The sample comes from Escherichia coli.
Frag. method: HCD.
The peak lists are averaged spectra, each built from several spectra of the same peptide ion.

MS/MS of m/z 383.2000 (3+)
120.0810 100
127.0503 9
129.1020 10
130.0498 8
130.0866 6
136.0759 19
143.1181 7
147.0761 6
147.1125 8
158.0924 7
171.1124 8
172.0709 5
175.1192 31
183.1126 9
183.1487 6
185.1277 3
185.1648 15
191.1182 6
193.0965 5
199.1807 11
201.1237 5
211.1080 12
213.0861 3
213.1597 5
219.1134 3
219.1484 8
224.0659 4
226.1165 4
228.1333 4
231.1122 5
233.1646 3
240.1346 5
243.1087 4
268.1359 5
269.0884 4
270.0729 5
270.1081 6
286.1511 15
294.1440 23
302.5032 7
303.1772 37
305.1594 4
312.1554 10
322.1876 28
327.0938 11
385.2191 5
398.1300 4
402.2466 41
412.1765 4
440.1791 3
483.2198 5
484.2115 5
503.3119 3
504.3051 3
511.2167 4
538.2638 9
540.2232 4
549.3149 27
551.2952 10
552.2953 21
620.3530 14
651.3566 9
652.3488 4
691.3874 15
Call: GNDGIAAFVQR, secure, 99%
PTMs: none | Elemental formula: C49H78N16O16 | Calculated monoisotopic mass: 1146.5782 Da | Share of listed intensity explained: 52% | Cleavages seen: 7 of 10 | Source protein: Phosphate-binding protein PstS (pstS, P0AG82) | Position in protein: 201-211 | Organism: Escherichia coli
Marked peaks: imm(F) at 120.0810, y3+ at 402.2466, y2+ at 303.1772, y1+ at 175.1192, y4+ at 549.3149, y2-NH3+ at 286.1511, y6+ at 691.3874, y5+ at 620.3530, b4-NH3+ at 327.0938, int. GI at 171.1124, y1-NH3+ at 158.0924, int. GI-CO at 143.1181, int. AF-CO at 191.1182, y3-NH3+ at 385.2191, b3-NH3+ at 270.0729, b2+ at 172.0709, int. VQ at 228.1333, b3-H2O+ at 269.0884, b6-NH3+ at 511.2167, int. IA at 185.1277, int. AF at 219.1134, b5-NH3+ at 440.1791